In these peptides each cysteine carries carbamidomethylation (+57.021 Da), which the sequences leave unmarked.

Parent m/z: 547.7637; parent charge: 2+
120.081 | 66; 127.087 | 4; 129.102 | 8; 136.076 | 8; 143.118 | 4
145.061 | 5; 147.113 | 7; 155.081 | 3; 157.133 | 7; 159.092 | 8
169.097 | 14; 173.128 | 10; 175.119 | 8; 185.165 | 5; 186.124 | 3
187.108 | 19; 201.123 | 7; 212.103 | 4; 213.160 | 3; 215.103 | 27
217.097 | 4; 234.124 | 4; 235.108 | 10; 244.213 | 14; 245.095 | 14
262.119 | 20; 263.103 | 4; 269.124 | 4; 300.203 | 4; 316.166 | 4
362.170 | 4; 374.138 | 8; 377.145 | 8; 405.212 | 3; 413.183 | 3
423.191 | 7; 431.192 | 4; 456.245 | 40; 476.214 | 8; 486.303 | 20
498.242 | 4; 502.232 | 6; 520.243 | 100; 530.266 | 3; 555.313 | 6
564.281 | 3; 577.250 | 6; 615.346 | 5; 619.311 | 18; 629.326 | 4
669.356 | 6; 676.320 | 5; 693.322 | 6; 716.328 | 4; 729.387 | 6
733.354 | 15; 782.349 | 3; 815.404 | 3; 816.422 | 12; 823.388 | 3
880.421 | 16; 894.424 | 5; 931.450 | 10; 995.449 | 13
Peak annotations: 147.11 (y1); 423.19 (y3); 520.24 (y4); 619.31 (y5); 733.35 (y6); 880.42 (y7); 995.45 (y8); 215.10 (b2); 362.17 (b3); 476.21 (b4); 129.10 (y1-H2O); 456.25 (y4-CH4SO); 502.23 (y4-H2O); 555.31 (y5-CH4SO); 669.36 (y6-CH4SO); 716.33 (y6-NH3); 816.42 (y7-CH4SO); 931.45 (y8-CH4SO); 187.11 (a2); 234.12 (int FN-CO); 235.11 (int DF-CO); 245.10 (int PM[+15.9949]); 262.12 (int FN); 263.10 (int DF); 374.14 (int PM[+15.9949]E); 377.15 (int DFN); 120.08 (immonium F)
Sequence: VDFNVPM[+15.9949]EK (near certain)
Molecular formula: C48H75N11O16S; Precursor error: +1.3 ppm; Backbone bonds with an ion: 7 of 8; Protein match: Phosphoglycerate kinase (EHI_188180, C4M192); Residues: 22-30; Precursor neutral mass: 1093.513 Da; Order taken from the database: M7-E8

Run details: Sample species: Entamoeba histolytica HM-1:IMSS. Sample details: strain: HM-1:IMSS; material: trophozoites; genotype: empty vector (pEhEx-HA mock); treatment: DSP crosslinking; medium: BIS medium; extract: anti-HA co-immunoprecipitation eluate. The protease used was trypsin. Run on Orbitrap Fusion Lumos.